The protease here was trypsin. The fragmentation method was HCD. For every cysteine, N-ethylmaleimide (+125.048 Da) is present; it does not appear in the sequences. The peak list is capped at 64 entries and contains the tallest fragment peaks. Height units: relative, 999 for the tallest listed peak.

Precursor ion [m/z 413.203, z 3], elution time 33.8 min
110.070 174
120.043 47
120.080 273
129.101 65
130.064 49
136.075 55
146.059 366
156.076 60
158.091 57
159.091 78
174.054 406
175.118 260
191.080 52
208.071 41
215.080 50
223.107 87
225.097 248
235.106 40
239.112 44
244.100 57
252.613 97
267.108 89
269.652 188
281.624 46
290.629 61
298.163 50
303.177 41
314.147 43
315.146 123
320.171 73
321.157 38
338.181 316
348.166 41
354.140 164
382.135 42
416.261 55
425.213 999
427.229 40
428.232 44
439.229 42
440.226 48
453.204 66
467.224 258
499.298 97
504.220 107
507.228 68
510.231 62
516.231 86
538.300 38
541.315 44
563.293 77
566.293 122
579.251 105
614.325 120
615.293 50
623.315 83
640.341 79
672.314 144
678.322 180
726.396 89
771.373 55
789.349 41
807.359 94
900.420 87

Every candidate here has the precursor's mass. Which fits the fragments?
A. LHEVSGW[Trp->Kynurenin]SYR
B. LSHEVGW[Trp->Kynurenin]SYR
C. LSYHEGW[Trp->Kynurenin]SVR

B = LSHEVGW[Trp->Kynurenin]SYR. Matching the b and y ions to the spectrum gives 8 for A, 10 for B and 1 for C.

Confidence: 0.90
Annotation: 175.12: y1 | 425.21: y3 | 615.29: y4 | 672.31: y5 | 771.37: y6 | 338.18: b3 | 467.22: b4 | 566.29: b5 | 623.32: b6 | 900.42: b8 | 158.09: y1-NH3 | 321.16: y2-NH3 | 320.17: b3-H2O | 439.23: a4 | 538.30: a5 | 354.14: internal-SHE | 110.07: immonium H | 136.08: immonium Y | 159.09: immonium W